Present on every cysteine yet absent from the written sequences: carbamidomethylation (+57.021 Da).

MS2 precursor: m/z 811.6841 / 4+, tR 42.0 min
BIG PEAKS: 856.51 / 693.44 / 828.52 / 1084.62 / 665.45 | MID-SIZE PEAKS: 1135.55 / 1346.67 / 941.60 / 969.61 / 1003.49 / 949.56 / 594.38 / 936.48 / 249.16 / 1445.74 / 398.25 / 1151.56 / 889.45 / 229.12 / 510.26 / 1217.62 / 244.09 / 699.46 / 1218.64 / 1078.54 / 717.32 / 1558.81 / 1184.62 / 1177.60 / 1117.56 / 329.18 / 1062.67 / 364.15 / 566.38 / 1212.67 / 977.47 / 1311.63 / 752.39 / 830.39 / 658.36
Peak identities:
510.26: y_4+
752.39: y_6+ +EI
889.45: y_7+ +H
1003.49: y_8+ +N
1217.62: y_10+ +TL
1346.67: y_11+ +E
1445.74: y_12+ +V
1558.81: y_13+ +L
398.25: b_3+ +LQR
594.38: b_5+ +PV
693.44: b_6+ +V
856.51: b_7+ +Y
1084.62: b_9+ +ID
1212.67: b_10+ +Q
329.18: y_3-H2O+
566.38: a_5+
665.45: a_6+
828.52: a_7+
229.12: ID internal
244.09: DQ internal
364.15: YEA internal
Best hit: LQRPVVYIDQTGESVLVETLNHEIYEAK (prob. 0.99)
PTMs: none
Chemical formula: C145H231N37O47
Monoisotopic mass: 3242.6823 Da
Matched intensity: 64%
Source protein: Amine oxidase [flavin-containing] B (MAOB, P58028)
Protein positions: 231-258
Neutral mass: 3242.707 Da
Stretches of unproven order: L1-R3, P4-V5, I8-D9, T11-V15, T19-L20, E23-I24, Y25-K28

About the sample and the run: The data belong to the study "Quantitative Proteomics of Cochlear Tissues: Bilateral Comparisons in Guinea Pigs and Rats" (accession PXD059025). Species listed for the study: Rattus norvegicus and Cavia porcellus. Recorded for this sample: run type: fraction series; material: cochlea (whole tissue); health: healthy; extract: SDS-PAGE in-gel trypsin digest; fraction: gel slice 4. Digest: trypsin. Spectra from Q Exactive, fragmentation method HCD.